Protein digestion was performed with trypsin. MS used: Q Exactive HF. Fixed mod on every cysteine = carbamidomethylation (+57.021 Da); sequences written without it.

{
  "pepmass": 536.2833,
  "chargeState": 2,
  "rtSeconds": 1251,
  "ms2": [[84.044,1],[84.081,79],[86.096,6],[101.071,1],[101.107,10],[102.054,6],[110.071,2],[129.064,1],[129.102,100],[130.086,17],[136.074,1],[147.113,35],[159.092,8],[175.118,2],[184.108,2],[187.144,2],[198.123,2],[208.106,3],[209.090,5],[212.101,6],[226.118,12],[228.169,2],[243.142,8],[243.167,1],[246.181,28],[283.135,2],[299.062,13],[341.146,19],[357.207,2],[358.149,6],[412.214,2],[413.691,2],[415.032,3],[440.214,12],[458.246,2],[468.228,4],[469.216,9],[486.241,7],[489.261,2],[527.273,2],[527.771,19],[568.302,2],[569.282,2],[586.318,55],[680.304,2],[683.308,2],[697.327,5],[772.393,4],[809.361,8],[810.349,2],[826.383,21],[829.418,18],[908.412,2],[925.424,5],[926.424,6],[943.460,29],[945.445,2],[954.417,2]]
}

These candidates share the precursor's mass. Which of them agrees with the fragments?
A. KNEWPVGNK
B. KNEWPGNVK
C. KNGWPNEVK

KNGWPNEVK (C).

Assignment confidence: secure
Fragment annotation: 147.113: y1+, 246.181: y2+, 489.261: y4+, 586.318: y5+, 772.393: y6+, 829.418: y7+, 943.460: y8+, 243.142: b2+, 486.241: b4+, 826.383: b7+, 413.691: b7++, 129.102: y1-H2O+, 130.086: y1-NH3+, 228.169: y2-H2O+, 357.207: y3-H2O+, 568.302: y5-H2O+, 569.282: y5-NH3+, 926.424: y8-NH3+, 226.118: b2-NH3+, 283.135: b3-NH3+, 468.228: b4-H2O+, 469.216: b4-NH3+, 680.304: b6-NH3+, 809.361: b7-NH3+, 908.412: b8-NH3+, 101.107: a1+, 458.246: a4+, 527.273: parent-H2O++, 527.771: parent-NH3++, 184.108: PN-CO internal, 212.101: PN internal, 341.146: PNE internal, 358.149: NGW internal, 440.214: PNEV internal, 84.044: imm(E-H2O), 84.081: imm(K-NH3), 102.054: imm(E), 159.092: imm(W)